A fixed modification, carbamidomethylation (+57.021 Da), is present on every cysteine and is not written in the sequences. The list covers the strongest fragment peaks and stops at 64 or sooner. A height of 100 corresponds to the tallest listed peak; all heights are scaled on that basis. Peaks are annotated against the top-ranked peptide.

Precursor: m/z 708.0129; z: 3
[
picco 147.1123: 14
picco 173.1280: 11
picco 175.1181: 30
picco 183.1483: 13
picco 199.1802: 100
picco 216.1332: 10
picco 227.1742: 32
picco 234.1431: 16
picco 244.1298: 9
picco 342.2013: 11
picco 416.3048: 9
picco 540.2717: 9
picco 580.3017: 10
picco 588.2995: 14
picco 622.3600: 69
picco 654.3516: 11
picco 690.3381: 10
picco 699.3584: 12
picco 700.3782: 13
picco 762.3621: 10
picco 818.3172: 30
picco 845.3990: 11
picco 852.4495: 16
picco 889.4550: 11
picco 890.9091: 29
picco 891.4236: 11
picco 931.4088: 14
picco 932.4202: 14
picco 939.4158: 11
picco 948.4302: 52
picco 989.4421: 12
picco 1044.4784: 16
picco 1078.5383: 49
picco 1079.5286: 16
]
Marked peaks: 199.1802 a2 | 622.3600 y5 | 948.4302 y16++ | 1078.5383 y9 | 227.1742 b2 | 890.9091 y15++ | 852.4495 y7 | 1044.4784 b9 | 234.1431 y2 | 147.1123 y1 | 342.2013 b3 | 939.4158 y16-H2O++ | 216.1332 y2-H2O
Top hit: LLDEESKNDPETEPYKSK (prob. 90%)
Mods: none | Theoretical neutral mass: 2121.0114 Da | Precursor error: +2.6 ppm | Intensity explained: 60% | Protein match: KIF-binding protein (A0A7M7R0E5) | Taxon: Nasonia vitripennis | Neutral mass: 2121.017 Da | Order taken from the database: E4-D9, P10-E11, T12-E13, P14-K16

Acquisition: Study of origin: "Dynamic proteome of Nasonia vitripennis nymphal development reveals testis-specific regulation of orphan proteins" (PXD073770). Sample origin: Nasonia vitripennis. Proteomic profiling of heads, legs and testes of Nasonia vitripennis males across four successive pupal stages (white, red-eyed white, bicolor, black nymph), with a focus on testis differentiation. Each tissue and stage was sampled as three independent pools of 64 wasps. enzyme=trypsin. Run on Q Exactive HF.